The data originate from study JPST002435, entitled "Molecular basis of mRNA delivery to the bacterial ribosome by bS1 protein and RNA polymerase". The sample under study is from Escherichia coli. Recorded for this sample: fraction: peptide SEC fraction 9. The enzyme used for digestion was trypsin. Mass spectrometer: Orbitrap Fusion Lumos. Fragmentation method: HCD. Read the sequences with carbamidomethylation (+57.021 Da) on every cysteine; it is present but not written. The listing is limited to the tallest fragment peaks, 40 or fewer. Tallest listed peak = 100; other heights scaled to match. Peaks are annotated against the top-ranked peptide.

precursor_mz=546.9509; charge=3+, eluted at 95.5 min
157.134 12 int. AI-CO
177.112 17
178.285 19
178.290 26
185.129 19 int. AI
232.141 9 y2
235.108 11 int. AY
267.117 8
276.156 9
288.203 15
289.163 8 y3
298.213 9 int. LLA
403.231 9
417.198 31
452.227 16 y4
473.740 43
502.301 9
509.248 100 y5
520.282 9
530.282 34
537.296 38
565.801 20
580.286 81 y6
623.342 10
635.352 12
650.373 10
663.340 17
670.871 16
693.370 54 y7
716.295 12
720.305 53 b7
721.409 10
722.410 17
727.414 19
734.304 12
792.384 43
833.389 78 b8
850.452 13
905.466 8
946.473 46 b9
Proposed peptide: M[Oxidation]GAYAID[Dehydrated]LLLAGYGGR, probability 80%; alternatively anything else, probability 20%
Measured neutral mass: 1637.831 Da